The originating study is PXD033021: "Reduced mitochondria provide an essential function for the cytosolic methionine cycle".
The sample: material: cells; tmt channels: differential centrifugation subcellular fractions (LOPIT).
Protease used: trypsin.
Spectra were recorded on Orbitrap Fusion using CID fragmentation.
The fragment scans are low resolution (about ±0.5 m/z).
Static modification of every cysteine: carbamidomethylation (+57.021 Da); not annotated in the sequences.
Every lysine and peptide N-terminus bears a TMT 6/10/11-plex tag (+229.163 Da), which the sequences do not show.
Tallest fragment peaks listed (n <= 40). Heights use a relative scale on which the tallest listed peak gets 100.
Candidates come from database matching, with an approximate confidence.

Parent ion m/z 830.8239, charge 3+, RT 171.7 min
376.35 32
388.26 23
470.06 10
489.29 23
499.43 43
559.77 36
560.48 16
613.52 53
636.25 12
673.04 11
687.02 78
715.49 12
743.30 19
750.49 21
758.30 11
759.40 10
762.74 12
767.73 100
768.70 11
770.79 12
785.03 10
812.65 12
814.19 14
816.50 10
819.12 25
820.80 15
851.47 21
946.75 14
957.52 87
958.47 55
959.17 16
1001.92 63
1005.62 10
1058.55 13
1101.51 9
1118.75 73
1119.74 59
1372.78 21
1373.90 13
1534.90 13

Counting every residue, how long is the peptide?
A total of 19 residues.

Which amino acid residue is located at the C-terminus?
Lysine, symbol K.

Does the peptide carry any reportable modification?
No, none.

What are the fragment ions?
- 767.73: y12²⁺
- 957.52: b7
- 687.02: b11²⁺
- 1118.75: y8
- 1001.92: b17²⁺
- 1119.74: y8 M+1
- 958.47: b7 M+1
- 613.52: b10²⁺
- 499.43: b3
- 559.77: y8²⁺
- 376.35: y1
- 489.29: y2
- 851.47: y5
- 750.49: y4
- 1372.78: b11
- 743.30: b5
- 820.80: b14²⁺
- 1058.55: b18²⁺
- 1373.90: b11 M+1
- 770.79: b13²⁺
- 715.49: a5
- 636.25: y3
- 816.50: a6
- 1101.51: y8-NH3

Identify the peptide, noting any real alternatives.
VAVPFTLPNGFPAVTNFIK
Probability correct: 99%

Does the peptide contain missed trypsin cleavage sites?
None.